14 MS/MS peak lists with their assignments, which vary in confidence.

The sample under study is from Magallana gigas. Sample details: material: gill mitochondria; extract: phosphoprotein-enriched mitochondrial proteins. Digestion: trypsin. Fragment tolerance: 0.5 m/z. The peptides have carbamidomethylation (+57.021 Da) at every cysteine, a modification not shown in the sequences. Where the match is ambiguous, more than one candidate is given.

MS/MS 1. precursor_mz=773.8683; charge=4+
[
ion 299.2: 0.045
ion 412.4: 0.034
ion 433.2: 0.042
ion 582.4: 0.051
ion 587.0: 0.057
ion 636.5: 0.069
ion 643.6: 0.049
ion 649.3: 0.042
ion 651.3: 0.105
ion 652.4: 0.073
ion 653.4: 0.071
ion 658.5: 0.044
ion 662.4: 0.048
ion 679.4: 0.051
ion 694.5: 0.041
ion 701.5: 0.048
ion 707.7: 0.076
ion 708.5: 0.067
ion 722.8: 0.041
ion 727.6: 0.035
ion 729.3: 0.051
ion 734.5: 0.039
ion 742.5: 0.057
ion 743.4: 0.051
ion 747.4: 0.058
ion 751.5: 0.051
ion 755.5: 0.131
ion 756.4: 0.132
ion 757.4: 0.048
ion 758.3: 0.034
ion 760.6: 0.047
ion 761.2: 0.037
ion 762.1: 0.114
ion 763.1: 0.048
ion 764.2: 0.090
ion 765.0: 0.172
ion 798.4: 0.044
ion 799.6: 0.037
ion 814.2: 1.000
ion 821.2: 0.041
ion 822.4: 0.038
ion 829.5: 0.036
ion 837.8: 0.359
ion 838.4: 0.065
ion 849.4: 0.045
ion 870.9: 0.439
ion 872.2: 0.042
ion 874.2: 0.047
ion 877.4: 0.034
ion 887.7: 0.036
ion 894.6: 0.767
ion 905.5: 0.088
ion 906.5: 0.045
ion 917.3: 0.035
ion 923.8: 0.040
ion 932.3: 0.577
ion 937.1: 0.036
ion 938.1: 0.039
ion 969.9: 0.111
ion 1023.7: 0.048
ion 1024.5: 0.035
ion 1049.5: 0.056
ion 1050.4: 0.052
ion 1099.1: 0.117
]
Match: unidentified

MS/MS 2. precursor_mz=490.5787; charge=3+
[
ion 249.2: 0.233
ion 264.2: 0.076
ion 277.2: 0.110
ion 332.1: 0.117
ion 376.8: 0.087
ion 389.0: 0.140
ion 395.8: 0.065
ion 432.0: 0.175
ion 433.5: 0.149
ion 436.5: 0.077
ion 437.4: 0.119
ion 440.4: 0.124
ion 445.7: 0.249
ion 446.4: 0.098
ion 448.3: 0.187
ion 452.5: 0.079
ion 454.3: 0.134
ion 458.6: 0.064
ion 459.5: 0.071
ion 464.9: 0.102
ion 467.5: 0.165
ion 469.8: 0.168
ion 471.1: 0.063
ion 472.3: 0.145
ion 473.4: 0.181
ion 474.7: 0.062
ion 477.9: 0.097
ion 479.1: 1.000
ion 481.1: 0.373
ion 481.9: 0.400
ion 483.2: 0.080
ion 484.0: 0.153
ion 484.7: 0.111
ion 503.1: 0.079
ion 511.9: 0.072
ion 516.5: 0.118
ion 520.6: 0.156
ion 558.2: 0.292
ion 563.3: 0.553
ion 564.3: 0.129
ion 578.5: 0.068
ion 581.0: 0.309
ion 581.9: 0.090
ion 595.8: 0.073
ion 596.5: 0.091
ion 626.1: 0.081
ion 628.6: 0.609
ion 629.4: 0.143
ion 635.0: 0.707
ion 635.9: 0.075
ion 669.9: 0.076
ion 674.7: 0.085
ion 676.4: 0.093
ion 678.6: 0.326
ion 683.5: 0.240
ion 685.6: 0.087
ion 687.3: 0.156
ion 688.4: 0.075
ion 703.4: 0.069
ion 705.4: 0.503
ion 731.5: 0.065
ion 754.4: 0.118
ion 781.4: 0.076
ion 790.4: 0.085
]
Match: NSLHVENLDSVDK, probability 0.85
Calculated mass: 1468.7158 Da
Precursor error: -1.0 ppm
Bonds covered: 7 of 12
Peak assignments: y7 2+ = 395.8, y4 = 448.3, b8 2+ = 454.3, precursor-H2O 3+ = 484.7, b9 2+ = 511.9, y5 = 563.3, y5 iso1 = 564.3, y10 2+ = 578.5, y11 2+ = 635.0, y6 = 676.4, y12 2+ = 678.6, y7 = 790.4

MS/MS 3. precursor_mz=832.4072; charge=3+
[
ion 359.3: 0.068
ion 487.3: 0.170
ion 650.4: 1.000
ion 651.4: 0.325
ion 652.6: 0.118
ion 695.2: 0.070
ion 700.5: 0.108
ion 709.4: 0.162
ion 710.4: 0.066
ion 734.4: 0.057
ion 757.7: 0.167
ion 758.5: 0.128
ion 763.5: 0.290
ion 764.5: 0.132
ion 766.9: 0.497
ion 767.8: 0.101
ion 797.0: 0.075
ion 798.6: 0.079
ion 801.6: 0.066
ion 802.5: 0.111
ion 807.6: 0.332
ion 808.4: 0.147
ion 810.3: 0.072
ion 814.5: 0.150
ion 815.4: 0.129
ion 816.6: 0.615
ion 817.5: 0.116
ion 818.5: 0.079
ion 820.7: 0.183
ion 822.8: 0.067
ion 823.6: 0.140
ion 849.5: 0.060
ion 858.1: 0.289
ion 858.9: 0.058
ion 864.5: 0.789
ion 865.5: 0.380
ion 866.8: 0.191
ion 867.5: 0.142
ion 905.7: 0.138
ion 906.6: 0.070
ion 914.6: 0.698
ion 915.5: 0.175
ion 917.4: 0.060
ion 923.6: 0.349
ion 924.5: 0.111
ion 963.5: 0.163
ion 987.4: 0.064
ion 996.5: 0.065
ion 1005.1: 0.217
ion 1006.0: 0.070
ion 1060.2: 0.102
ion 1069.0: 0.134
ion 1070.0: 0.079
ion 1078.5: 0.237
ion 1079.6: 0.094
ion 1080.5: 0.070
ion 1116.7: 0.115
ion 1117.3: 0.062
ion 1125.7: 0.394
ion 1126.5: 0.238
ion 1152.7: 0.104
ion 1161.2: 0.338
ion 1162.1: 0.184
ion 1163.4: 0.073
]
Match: unidentified

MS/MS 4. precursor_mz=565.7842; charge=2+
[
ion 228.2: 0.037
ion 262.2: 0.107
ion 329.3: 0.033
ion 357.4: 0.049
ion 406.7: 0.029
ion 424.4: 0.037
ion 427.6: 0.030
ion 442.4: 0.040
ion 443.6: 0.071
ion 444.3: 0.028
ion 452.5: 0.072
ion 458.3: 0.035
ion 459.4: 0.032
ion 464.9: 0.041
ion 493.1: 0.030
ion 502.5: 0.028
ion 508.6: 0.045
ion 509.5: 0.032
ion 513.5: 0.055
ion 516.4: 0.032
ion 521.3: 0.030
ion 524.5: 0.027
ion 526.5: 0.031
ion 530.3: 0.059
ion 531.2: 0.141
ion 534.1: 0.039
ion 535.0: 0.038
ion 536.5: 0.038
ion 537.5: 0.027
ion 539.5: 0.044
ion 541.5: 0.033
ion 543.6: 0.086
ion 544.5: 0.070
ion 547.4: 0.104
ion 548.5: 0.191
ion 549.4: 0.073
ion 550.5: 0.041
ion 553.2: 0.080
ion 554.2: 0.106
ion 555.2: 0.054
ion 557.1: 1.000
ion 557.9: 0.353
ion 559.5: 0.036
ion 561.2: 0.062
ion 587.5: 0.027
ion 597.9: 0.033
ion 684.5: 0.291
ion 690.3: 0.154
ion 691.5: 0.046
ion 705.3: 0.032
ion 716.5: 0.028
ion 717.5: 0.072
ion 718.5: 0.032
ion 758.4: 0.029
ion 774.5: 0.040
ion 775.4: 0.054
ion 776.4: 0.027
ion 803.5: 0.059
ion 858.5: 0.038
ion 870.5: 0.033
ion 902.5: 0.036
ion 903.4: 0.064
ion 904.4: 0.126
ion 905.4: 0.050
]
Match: unknown

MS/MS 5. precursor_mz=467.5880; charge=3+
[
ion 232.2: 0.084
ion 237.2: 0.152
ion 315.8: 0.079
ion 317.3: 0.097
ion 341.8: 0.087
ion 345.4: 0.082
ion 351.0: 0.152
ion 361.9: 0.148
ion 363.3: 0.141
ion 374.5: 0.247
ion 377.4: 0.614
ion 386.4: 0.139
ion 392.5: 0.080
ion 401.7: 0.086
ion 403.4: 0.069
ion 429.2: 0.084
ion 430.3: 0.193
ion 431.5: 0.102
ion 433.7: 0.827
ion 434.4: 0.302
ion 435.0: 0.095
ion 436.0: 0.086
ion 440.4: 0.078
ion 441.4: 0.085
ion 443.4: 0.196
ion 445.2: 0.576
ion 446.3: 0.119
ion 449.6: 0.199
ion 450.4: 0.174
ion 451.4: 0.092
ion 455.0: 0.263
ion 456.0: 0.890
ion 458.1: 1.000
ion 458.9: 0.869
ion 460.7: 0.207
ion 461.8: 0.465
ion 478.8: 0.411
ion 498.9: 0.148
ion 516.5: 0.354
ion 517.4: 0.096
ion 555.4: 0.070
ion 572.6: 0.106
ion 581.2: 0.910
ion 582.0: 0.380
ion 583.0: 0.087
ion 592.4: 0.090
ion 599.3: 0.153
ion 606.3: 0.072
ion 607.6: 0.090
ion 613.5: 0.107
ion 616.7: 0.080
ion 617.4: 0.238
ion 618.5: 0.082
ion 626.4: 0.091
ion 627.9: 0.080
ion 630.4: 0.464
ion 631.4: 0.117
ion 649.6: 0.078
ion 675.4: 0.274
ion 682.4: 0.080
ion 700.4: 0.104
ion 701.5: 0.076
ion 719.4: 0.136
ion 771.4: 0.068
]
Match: RLEEATANAGAVAK, probability 0.95
Calculated mass: 1399.7419 Da
Precursor error: +0.2 ppm
Bonds covered: 8 of 13
Peak assignments: y7 2+ = 315.8, y3 = 317.3, b7-H2O 2+ = 377.4, b7 2+ = 386.4, y9 2+ = 401.7, b8-H2O 2+ = 434.4, b8 2+ = 443.4, y5 = 445.2, y5 iso1 = 446.3, precursor-H2O 3+ = 461.8, b9 2+ = 478.8, y6 = 516.5, y6 iso1 = 517.4, b12 2+ = 592.4, b5 = 599.3, b13 2+ = 627.9, y7 = 630.4, y7 iso1 = 631.4, b6-H2O = 682.4, b6 = 700.4, b7 = 771.4

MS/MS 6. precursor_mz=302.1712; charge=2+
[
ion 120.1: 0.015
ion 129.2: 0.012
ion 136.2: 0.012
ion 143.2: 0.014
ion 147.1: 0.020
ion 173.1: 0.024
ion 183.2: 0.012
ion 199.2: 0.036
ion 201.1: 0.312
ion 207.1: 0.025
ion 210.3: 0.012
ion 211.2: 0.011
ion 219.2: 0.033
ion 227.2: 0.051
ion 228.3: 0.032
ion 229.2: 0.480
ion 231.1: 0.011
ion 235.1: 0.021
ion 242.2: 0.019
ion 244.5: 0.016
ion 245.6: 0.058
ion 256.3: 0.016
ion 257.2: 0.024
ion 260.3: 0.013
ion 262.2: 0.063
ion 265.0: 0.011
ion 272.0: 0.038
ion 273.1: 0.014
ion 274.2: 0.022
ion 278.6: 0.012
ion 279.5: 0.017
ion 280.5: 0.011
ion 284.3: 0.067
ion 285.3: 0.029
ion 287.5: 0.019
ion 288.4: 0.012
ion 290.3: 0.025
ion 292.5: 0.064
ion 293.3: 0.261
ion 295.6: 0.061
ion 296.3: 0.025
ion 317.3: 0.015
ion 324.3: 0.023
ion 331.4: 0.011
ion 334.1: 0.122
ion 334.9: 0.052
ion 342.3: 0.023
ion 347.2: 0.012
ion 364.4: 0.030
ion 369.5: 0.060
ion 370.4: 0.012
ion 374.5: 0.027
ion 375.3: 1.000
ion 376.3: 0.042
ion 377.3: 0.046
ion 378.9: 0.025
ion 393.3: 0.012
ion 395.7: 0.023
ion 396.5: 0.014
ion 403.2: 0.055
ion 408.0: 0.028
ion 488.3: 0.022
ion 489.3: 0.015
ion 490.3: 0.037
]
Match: no reliable match

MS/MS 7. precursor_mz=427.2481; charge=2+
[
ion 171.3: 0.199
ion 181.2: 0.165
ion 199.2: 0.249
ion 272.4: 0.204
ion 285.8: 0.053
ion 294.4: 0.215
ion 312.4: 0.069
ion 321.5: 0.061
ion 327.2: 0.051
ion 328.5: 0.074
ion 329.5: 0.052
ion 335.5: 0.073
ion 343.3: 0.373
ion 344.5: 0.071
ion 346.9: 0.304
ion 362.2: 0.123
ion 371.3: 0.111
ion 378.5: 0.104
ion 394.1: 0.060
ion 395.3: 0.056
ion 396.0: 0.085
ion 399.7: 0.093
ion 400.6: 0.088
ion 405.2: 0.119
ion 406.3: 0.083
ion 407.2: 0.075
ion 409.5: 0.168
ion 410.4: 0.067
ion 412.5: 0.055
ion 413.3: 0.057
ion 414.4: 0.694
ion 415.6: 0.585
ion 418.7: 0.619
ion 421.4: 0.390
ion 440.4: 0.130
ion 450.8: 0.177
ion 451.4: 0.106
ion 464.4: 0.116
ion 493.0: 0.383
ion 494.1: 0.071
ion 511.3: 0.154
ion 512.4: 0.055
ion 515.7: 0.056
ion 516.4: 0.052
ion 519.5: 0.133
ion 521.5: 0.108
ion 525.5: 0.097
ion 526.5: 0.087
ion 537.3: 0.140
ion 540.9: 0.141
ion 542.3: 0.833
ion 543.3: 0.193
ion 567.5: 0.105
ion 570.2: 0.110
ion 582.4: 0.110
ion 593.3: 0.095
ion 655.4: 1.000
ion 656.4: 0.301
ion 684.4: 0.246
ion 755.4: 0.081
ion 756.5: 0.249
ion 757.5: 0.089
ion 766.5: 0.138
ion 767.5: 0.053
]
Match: no reliable match

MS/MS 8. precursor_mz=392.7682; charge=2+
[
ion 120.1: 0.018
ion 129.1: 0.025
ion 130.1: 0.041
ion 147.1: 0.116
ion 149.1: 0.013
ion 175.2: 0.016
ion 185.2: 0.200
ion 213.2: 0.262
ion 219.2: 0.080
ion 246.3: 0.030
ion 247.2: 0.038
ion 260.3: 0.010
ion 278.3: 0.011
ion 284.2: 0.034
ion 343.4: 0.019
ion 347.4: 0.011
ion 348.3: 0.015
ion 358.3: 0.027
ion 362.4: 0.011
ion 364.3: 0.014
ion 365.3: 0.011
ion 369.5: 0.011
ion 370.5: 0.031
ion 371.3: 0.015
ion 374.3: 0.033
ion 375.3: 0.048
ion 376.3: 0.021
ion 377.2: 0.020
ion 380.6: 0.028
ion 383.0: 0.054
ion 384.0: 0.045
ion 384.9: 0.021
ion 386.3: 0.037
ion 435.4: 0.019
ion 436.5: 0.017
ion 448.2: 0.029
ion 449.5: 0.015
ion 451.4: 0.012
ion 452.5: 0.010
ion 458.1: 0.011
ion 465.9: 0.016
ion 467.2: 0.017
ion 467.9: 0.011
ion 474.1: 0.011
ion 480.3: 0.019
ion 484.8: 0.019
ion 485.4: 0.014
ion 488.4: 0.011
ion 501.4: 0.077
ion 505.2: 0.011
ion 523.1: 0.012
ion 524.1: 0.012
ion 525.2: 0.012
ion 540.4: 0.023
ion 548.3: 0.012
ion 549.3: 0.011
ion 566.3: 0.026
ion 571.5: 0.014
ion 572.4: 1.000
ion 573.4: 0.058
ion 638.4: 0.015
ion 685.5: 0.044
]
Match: VLAIQLK, probability 0.70
Peak assignments: y1-H2O = 129.1, y1-NH3 = 130.1, y1 = 147.1, a2 = 185.2, b2 = 213.2, b3 = 284.2, y4 = 501.4, y5 = 572.4, y5 iso1 = 573.4, y6 = 685.5

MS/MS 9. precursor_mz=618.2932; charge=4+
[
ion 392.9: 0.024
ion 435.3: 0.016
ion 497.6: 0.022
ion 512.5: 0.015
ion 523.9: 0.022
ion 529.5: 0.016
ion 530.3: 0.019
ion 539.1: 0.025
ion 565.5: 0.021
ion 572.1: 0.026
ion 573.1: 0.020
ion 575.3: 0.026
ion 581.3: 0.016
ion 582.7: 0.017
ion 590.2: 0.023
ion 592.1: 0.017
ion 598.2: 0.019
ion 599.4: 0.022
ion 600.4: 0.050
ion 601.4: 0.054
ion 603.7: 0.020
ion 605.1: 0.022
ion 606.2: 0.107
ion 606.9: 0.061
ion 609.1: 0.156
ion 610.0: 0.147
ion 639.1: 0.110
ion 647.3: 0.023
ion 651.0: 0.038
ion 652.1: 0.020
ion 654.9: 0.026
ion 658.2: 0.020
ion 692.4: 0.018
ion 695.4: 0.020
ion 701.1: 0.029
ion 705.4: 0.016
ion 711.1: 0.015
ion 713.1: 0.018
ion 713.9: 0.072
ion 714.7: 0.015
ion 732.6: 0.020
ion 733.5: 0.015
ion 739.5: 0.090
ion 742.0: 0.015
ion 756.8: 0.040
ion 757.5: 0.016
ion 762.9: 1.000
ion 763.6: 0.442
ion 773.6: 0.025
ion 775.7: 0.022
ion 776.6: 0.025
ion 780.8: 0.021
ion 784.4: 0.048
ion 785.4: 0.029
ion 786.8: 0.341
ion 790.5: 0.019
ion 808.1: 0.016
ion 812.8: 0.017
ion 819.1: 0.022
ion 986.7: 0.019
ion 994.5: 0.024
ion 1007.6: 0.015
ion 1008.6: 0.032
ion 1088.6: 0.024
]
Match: no confident match

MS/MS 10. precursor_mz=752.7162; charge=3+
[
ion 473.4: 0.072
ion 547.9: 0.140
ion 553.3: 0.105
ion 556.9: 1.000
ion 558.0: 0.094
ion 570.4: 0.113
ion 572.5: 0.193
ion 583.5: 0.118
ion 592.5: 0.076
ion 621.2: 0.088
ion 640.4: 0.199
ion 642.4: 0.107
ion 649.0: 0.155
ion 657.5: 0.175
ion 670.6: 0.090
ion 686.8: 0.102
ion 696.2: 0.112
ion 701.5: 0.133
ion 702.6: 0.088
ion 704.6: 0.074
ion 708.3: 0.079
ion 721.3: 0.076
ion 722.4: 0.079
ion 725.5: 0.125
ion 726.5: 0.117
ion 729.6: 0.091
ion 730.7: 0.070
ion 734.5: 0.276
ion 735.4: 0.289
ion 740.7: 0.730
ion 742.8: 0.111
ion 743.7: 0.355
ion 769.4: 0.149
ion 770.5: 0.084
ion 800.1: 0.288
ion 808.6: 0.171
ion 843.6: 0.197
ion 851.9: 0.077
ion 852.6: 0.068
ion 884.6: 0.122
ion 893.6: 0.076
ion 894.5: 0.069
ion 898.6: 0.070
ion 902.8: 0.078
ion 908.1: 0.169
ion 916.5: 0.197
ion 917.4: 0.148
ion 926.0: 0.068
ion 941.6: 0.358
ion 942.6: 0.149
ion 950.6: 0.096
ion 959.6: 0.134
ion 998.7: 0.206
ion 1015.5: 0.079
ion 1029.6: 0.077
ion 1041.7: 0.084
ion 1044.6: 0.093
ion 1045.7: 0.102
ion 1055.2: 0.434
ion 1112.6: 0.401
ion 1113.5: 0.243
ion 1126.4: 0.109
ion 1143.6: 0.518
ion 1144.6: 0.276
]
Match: IFVIDINDNVPVFESTNYR selected as M+1, probability 0.90
Calculated mass: 2254.1270 Da
Bonds covered: 10 of 18
Peak assignments: b4 = 473.4, y4 = 553.3, y9 2+ = 556.9, b5-H2O = 570.4, b10 2+ = 572.5, y5 = 640.4, b12 2+ = 670.6, b6 = 701.5, b13 2+ = 743.7, y6 = 769.4, y6 iso1 = 770.5, b14 2+ = 808.6, b16-H2O 2+ = 893.6, y7 = 916.5, y7 iso1 = 917.4, b17-H2O 2+ = 950.6, b17 2+ = 959.6, y8 = 1015.5, b9 = 1044.6, y9 = 1112.6, y9 iso1 = 1113.5, b10 = 1143.6, b10 iso1 = 1144.6

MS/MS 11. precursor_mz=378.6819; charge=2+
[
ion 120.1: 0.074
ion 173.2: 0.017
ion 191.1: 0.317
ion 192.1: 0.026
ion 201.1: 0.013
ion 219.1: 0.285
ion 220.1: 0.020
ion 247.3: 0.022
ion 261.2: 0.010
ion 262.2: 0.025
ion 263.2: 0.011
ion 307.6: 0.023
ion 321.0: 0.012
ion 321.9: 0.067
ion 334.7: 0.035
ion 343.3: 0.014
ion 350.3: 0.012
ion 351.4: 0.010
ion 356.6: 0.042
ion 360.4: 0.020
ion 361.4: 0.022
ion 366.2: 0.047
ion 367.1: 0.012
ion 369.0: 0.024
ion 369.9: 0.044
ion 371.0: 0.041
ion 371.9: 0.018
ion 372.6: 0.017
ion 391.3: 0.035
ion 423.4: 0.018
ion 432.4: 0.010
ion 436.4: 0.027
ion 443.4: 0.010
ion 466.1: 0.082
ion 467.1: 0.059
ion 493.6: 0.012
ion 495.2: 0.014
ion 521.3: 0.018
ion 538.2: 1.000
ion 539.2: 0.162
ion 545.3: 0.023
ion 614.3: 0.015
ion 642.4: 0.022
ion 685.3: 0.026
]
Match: no peptide assigned

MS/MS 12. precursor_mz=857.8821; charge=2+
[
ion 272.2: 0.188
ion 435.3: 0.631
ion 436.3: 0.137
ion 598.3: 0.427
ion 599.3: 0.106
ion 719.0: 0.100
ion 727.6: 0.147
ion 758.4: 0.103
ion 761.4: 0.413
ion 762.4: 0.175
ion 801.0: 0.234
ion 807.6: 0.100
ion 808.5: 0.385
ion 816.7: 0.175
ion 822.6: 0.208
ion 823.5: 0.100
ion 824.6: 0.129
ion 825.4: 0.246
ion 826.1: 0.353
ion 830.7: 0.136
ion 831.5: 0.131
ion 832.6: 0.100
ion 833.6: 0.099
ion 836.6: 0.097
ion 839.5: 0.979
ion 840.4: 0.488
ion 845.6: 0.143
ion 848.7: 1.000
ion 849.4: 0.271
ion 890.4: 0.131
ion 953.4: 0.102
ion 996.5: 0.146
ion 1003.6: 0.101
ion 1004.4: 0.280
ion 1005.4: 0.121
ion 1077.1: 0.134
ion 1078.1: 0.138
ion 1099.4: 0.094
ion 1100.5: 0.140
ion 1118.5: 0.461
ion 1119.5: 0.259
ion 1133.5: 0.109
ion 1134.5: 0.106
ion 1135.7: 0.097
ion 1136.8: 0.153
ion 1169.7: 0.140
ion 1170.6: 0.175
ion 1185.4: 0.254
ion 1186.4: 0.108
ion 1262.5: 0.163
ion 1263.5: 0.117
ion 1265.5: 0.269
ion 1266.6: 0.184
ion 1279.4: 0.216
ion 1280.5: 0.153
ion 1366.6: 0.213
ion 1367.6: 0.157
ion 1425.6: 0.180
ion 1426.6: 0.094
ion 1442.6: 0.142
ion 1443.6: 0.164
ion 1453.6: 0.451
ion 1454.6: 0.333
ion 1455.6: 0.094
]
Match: unassigned

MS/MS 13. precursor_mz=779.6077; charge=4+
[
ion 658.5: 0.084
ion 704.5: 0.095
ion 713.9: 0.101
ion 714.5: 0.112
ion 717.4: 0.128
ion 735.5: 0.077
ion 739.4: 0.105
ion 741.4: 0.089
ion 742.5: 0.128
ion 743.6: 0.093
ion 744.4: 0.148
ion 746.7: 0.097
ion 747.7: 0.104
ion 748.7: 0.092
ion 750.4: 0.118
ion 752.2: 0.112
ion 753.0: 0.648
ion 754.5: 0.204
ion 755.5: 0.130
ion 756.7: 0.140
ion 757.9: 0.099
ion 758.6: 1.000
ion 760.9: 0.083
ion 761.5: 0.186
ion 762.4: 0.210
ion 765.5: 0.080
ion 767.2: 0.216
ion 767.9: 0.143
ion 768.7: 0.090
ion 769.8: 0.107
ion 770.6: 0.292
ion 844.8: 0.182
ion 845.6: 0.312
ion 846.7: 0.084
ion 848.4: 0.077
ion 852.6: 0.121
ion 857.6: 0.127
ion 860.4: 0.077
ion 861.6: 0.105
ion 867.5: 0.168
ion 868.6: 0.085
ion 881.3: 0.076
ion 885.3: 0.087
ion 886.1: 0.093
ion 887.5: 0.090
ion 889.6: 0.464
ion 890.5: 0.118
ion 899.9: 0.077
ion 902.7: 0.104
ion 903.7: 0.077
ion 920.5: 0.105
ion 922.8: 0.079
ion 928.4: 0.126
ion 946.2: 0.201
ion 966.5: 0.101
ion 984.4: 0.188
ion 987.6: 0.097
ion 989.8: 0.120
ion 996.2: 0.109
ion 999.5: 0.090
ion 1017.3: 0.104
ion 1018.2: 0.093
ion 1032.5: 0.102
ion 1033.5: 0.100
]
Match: unidentified

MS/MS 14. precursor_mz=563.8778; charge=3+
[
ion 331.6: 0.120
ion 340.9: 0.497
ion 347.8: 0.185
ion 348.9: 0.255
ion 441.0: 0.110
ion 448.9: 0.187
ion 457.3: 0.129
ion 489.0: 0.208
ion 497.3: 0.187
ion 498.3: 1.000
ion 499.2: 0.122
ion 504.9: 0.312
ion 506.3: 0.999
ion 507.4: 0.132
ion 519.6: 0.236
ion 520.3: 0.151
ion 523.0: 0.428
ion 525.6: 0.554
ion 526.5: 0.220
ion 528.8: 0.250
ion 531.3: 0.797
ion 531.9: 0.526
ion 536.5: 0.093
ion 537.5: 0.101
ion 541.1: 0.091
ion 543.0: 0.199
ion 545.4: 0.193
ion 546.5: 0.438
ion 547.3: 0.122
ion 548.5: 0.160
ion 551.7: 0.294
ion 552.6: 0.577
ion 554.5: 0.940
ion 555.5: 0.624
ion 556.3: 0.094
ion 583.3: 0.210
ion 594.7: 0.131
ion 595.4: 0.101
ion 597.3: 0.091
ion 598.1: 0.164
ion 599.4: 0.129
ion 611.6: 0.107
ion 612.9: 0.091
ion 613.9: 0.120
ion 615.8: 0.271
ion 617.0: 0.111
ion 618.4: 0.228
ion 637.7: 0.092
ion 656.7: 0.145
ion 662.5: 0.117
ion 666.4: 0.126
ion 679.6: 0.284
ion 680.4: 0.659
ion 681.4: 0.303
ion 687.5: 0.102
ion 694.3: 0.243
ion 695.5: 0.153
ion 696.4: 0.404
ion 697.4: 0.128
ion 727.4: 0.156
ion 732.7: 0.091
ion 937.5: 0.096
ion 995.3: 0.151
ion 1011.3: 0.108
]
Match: unassigned